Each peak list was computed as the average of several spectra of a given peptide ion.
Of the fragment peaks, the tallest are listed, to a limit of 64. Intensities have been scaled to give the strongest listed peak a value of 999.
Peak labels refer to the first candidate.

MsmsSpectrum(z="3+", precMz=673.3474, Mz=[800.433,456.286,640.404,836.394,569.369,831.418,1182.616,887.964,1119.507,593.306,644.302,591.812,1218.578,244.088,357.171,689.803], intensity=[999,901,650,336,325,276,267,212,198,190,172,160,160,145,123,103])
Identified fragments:
m/z 456.286: y4
m/z 569.369: y5 +L
m/z 640.404: y6 +A
m/z 800.433: y7 +C(+57.02)
m/z 1182.616: y11
m/z 591.812: y11^2
m/z 831.418: y15^2
m/z 887.964: y16^2 +L
m/z 244.088: b2 +NE
m/z 357.171: b3 +L
m/z 836.394: b7
m/z 1119.507: b10 +PEG
m/z 1218.578: b11 +V
m/z 689.803: b12^2 +C(+57.02)
Candidates:
* NELWGHVPEGVC(+57.02)ALPALR (90%)
Elemental formula: C90H140N26O25S
Monoisotopic mass: 2017.0204 Da
Share of listed intensity explained: 93%
Stretches of unproven order: N1-E2, W4-V7, P8-G10, P15-R18

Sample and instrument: Organism(s): Zea mays. Fragmentation method: CID.